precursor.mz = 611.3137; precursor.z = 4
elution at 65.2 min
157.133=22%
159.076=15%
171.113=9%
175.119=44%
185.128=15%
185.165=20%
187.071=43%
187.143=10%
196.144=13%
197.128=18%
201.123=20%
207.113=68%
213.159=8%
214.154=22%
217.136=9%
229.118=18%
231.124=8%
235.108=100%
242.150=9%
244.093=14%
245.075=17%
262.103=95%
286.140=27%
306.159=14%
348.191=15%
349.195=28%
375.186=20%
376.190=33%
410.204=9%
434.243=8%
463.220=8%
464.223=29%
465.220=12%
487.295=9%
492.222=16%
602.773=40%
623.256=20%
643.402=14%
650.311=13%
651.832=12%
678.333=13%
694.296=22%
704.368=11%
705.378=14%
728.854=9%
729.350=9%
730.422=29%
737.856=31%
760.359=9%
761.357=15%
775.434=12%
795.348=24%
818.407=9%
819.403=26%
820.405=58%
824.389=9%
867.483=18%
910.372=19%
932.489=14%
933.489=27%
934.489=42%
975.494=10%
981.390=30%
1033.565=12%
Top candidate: TKHVFQNLGDGTYNHSGVQAIR
Confidence: 0.90
Next best: n/a
Mods: none
Chemical formula: C106H164N34O33
Calculated mass: 2441.2200 Da
Precursor error: +2.3 ppm
Intensity explained: 14%
Protein's organism: Ruegeria pomeroyi
Precursor neutral mass: 2441.226 Da
Order taken from the database: T1-L8, G9-D10, G11-N14, S16-V18, Q19-I21
Ion assignments:
  175.119 y1
  349.195 b3-18
  434.243 y8^2
  487.295 y4
  651.832 y12^2
  728.854 y14-18^2
  729.350 y14-17^2
  730.422 y7
  737.856 y14^2
  867.483 y8

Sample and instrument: The study covers Alteromonas macleodii and Ruegeria pomeroyi DSS-3. The sample: strain: DSS-3; material: cells; medium: glucose + acetate. Protein cleavage by trypsin. Measurements were performed with Orbitrap Fusion as the instrument.